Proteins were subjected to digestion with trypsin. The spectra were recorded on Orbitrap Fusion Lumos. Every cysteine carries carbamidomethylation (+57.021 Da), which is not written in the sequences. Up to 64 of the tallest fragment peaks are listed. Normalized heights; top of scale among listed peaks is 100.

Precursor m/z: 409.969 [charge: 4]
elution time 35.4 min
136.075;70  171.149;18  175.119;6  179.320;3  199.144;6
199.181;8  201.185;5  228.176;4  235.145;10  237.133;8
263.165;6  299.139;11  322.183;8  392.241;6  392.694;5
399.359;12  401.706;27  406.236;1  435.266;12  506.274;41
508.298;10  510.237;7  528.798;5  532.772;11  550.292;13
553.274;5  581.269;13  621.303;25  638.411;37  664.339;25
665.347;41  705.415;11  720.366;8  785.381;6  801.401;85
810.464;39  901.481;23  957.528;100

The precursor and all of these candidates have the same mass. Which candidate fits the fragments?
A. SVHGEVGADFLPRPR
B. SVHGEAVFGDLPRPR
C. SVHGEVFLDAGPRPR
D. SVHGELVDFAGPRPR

B = SVHGEAVFGDLPRPR. b and y ions matched in the spectrum: 4 for A, 8 for B, 3 for C and 3 for D.

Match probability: 99%
Annotation: 175.119: y1, 263.165: y4²⁺, 508.298: y4-NH3, 510.237: b5, 528.798: y9²⁺, 553.274: a6, 581.269: b6, 638.411: y5, 810.464: y7, 957.528: y8